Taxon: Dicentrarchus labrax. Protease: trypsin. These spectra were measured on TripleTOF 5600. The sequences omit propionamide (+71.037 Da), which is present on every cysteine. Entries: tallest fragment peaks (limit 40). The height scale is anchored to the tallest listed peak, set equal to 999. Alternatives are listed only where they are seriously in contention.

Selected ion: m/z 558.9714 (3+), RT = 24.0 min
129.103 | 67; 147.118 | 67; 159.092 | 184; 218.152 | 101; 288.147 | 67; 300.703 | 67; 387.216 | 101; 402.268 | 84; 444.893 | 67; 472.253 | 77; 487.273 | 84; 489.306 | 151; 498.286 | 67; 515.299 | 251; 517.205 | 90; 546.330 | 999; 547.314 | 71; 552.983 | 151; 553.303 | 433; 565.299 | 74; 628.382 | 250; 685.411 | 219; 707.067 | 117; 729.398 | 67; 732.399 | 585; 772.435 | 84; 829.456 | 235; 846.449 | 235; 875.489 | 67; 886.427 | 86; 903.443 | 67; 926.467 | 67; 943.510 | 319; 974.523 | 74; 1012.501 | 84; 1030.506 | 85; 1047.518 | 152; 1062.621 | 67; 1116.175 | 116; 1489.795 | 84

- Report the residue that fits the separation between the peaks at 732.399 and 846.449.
  Spacing 114.050 -> asparagine (N), residue mass 114.043.

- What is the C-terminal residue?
  Lysine, written K.

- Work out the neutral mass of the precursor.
  Using (m/z − 1.00728) × 3, the mass is 1673.892 Da.

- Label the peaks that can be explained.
  129.103 (y1-H2O), 159.092 (immonium W), 218.152 (y2), 402.268 (y4), 472.253 (b9^2), 489.306 (y5), 515.299 (b4), 546.330 (y6), 553.303 (precursor-NH3^3), 565.299 (b10^2), 628.382 (b5), 685.411 (b6), 732.399 (y7), 772.435 (b7), 829.456 (b8), 846.449 (y8), 886.427 (y9-NH3), 926.467 (b9-NH3), 943.510 (b9), 1030.506 (y11-NH3), 1047.518 (y11)

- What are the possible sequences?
  KICVIGSGNWGSAIAK
Estimated probability: 99%